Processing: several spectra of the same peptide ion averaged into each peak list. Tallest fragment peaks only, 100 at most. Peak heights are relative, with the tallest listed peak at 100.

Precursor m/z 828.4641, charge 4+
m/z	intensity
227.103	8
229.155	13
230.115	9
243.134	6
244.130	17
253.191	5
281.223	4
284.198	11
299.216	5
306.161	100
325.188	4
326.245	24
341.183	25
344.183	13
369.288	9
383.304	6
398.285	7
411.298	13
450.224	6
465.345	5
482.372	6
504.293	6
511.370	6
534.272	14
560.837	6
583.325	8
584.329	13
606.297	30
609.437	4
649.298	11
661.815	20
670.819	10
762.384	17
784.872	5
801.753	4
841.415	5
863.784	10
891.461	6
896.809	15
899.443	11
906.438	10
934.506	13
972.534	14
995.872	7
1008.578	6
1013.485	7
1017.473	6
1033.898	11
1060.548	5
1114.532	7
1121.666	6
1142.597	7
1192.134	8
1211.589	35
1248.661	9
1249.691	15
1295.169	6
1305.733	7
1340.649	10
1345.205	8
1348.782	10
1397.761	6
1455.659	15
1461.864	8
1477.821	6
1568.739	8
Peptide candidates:
1) LVLALIVWQRPNLLLLDEPTNHLDLDMR [almost certain]
Molecular formula: C151H248N40O41S
Intensity explained: 56%
Cleavages seen: 17 of 27
Protein match: Probable ATP-binding protein YheS (yheS, P63389)
Organism: Escherichia coli
Assigned peaks:
227.103 → internal EP
284.198 → internal VLA
306.161 → y2
325.188 → internal PNL
326.245 → b3
411.298 → internal LALI
450.224 → y7++
534.272 → y4
606.297 → y10++
649.298 → y5
661.815 → y11-H2O++
670.819 → y11++
762.384 → y6
784.872 → y13++
801.753 → y20+++
841.415 → y14++
863.784 → y21+++
896.809 → y22+++
899.443 → y7
934.506 → y23+++
995.872 → y25+++
1013.485 → y8
1114.532 → y9
1211.589 → y10
1295.169 → y21++
1455.659 → y12
1568.739 → y13

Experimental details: The sample under study is from Escherichia coli. Which fragmentation method? HCD.